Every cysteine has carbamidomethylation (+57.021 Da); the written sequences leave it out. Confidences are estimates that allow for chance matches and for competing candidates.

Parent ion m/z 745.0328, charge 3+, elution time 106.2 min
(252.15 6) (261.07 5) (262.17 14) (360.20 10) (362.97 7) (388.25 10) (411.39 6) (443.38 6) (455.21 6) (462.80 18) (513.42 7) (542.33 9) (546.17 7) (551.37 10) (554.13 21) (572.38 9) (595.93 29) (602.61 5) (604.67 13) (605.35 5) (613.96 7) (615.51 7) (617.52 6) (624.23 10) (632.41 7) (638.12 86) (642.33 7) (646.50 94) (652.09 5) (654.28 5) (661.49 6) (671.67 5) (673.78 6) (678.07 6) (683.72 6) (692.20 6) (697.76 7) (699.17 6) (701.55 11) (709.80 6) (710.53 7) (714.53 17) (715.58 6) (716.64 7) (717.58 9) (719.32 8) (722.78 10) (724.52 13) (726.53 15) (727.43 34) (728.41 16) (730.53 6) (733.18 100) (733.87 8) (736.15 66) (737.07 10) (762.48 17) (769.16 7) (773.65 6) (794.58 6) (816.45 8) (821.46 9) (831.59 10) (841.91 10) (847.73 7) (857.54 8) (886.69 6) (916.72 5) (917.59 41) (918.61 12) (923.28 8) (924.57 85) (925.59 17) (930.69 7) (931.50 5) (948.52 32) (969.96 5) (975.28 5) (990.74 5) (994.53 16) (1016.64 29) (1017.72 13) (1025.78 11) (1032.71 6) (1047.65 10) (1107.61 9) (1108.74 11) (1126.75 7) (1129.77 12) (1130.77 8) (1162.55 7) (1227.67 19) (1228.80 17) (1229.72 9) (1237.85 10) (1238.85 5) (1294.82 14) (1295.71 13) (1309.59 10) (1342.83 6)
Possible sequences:
#1 PQENNTFYITTPIYYPSGK: 0.90
Calculated monoisotopic mass: 2232.0739 Da; Precursor error: +1.2 ppm; Cleavages seen: 8 of 18; Protein: Methionine--tRNA ligase (metG, P37465); Position in protein: 2-20; Species: Bacillus subtilis; Order taken from the database: P1-F7, P12-I13, P16-K19
Labelled peaks: 388.25 -> y4, 551.37 -> y5, 714.53 -> y6, 924.57 -> y8, 462.80 -> y8²⁺, 1025.78 -> y9, 513.42 -> y9²⁺, 1126.75 -> y10, 831.59 -> b7, 994.53 -> b8, 1107.61 -> b9, 1309.59 -> b11, 841.91 -> b14²⁺, 595.93 -> b10-H2O²⁺, 646.50 -> b11-H2O²⁺, 715.58 -> y6 isotope, 925.59 -> y8 isotope

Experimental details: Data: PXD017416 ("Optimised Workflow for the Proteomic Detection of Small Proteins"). Organism(s): Bacillus subtilis subsp. subtilis str. 168. Recorded for this sample: strain: 168 trp+; material: cells; extract: trypsin digest; method: LTQ Orbitrap Elite, CID. Enzyme: trypsin. Ions fragmented via CID. MS2 resolution: low (0.5 m/z tolerance).